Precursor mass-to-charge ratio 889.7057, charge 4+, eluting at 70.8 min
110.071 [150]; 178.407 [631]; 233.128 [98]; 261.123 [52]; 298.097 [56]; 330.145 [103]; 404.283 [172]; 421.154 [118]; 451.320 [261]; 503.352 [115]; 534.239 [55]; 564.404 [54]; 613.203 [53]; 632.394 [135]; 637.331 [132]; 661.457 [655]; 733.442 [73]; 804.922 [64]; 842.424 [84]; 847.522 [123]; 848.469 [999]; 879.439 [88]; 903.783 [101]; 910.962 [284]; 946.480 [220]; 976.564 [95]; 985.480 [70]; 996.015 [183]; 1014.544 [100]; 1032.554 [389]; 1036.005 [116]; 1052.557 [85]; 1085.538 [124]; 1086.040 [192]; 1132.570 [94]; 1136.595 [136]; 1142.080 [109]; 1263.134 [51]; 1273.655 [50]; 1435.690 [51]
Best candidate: [TMTpro]-VVETDPSPYC[Carbamidomethyl]IVAPDTVIHC[Carbamidomethyl]EGEPIK[TMTpro] plus a sodium ion in place of a proton (+21.982 Da), site not determined (90%)
Protein match: Transitional endoplasmic reticulum ATPase (VCP, P55072)
Position in protein: 165-190
Precursor neutral mass: 3554.794 Da
Interpreted peaks:
m/z 451.320: y1
m/z 564.404: y2
m/z 661.457: y3
m/z 847.522: y5
m/z 976.564: y6
m/z 1136.595: y7
m/z 1273.655: y8
m/z 637.331: y8 2+
m/z 910.962: y13 2+
m/z 946.480: y14 2+
m/z 996.015: y15 2+
m/z 1052.557: y16 2+
m/z 1132.570: y17 2+
m/z 404.283: b1
m/z 503.352: b2
m/z 632.394: b3
m/z 733.442: b4
m/z 848.469: b5
m/z 1032.554: b7
m/z 1014.544: b7-H2O
m/z 233.128: int. PY-CO
m/z 261.123: int. PY
m/z 298.097: int. HC[Carbamidomethyl]
m/z 421.154: int. PYC[Carbamidomethyl]
m/z 534.239: int. PYC[Carbamidomethyl]I
m/z 110.071: imm. H

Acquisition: Sample: Homo sapiens. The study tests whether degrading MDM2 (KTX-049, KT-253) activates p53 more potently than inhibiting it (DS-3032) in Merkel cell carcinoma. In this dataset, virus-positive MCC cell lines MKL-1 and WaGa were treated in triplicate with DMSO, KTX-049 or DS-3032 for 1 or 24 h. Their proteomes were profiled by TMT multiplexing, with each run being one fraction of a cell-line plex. Peptides were generated by digestion with trypsin. Setup: Orbitrap Fusion Lumos, HCD.